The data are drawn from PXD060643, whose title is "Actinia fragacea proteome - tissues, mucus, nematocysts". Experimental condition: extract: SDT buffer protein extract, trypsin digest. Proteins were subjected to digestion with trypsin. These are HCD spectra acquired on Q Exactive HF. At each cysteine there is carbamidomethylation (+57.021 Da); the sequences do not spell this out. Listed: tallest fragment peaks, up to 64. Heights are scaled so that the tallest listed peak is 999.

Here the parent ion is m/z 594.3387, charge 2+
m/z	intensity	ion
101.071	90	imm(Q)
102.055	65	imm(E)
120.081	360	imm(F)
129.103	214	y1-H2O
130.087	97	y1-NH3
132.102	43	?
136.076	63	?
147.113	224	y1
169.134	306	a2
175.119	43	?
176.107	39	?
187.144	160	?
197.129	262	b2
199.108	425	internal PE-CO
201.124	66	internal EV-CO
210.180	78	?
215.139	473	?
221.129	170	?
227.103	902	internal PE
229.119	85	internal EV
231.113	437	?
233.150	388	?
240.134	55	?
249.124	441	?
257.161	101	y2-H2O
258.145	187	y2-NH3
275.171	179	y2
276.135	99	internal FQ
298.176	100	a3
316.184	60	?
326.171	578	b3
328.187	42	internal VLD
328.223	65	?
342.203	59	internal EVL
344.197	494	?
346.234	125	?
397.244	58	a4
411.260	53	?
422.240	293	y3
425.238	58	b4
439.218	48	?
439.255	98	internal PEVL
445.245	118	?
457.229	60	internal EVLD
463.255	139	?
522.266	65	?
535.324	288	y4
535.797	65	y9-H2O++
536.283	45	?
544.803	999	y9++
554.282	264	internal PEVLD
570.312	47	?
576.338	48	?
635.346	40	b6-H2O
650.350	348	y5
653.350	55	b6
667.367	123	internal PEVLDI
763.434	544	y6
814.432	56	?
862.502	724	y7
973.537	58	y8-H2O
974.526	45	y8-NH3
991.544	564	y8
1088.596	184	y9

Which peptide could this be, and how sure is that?
- VPEVLDIFQK (confident)

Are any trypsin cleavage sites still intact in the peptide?
Missed sites: 0.

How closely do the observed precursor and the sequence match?
m/z calculated: 594.3372. Resulting error: +2.6 ppm.